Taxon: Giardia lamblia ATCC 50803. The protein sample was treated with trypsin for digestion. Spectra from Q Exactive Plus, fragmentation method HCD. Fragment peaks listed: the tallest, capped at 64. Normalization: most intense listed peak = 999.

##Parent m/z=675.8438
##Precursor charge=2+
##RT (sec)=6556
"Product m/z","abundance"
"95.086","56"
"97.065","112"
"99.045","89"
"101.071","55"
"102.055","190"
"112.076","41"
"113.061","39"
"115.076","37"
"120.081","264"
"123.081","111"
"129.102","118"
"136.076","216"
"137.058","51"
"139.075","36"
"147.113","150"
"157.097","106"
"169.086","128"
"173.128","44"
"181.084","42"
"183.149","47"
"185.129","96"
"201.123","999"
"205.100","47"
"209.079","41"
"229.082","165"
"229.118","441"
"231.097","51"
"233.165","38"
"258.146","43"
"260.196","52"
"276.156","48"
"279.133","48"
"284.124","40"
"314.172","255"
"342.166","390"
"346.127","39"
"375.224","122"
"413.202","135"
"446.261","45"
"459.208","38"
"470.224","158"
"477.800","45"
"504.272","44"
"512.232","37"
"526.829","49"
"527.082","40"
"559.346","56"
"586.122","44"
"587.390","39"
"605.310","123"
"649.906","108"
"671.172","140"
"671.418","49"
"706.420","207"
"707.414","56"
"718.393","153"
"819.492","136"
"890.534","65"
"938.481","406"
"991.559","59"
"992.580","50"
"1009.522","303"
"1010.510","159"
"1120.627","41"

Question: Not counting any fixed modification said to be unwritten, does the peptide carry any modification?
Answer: Yes, acetylation on the N-terminus.

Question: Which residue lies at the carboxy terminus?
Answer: Lysine (K).

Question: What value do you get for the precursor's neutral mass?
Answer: 1349.673 Da, obtained as 2 × (m/z − 1.00728).

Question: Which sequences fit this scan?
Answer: (+42.01)-ADIAGYITEDLK - 0.99

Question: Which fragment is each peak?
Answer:
| m/z | ion |
|---|---|
| 147.113 | y1 |
| 260.196 | y2 |
| 375.224 | y3 |
| 504.272 | y4 |
| 605.310 | y5 |
| 718.393 | y6 |
| 938.481 | y8 |
| 1009.522 | y9 |
| 229.082 | b2 |
| 342.166 | b3 |
| 413.202 | b4 |
| 470.224 | b5 |
| 129.102 | y1-H2O |
| 314.172 | a3 |
| 346.127 | int TED |
| 102.055 | Imm-E |
| 136.076 | Imm-Y |
Likely co-fragmented peptide: DLETALFLAVEK [z=2] - b2 229.118, y2 276.156, y4 446.261, b4 459.208, y5 559.346, y7 819.492, y8 890.534, y10 1120.627